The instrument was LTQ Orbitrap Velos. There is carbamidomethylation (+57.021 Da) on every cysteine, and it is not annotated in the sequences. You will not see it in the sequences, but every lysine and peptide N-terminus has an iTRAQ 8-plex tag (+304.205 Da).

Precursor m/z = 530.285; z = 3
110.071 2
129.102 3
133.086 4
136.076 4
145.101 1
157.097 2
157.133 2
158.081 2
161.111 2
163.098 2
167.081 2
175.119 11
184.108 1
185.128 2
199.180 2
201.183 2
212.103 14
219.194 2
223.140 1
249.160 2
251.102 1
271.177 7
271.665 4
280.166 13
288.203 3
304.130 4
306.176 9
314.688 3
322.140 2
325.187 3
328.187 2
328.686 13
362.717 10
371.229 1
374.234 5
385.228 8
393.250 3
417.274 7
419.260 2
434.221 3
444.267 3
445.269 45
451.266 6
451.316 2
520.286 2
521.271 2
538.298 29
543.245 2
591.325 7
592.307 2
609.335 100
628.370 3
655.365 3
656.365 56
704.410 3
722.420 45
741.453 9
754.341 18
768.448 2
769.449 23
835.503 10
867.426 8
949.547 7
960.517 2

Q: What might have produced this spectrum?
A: S[Phospho]APNLLASYIR (near certain)

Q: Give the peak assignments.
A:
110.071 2 ?
129.102 3 ?
133.086 4 ?
136.076 4 Imm-Y
145.101 1 ?
157.097 2 ?
157.133 2 internal LA-CO
158.081 2 ?
161.111 2 ?
163.098 2 ?
167.081 2 ?
175.119 11 y1+
184.108 1 internal PN-CO
185.128 2 internal LA
199.180 2 ?
201.183 2 ?
212.103 14 internal PN
219.194 2 ?
223.140 1 ?
249.160 2 ?
251.102 1 internal SY
271.177 7 y2-NH3+
271.665 4 ?
280.166 13 ?
288.203 3 y2+
304.130 4 internal ASY-H2O
306.176 9 ?
314.688 3 ?
322.140 2 internal ASY
325.187 3 internal PNL
328.187 2 ?
328.686 13 ?
362.717 10 ?
371.229 1 ?
374.234 5 ?
385.228 8 ?
393.250 3 ?
417.274 7 ?
419.260 2 ?
434.221 3 ?
444.267 3 ?
445.269 45 b2-H3PO4+
451.266 6 y3+
451.316 2 ?
520.286 2 y4-H2O+
521.271 2 y4-NH3+
538.298 29 y4+
543.245 2 b2+
591.325 7 y5-H2O+
592.307 2 y5-NH3+
609.335 100 y5+
628.370 3 ?
655.365 3 ?
656.365 56 b4-H3PO4+
704.410 3 y6-H2O+
722.420 45 y6+
741.453 9 ?
754.341 18 b4+
768.448 2 ?
769.449 23 b5-H3PO4+
835.503 10 y7+
867.426 8 b5+
949.547 7 y8+
960.517 2 ?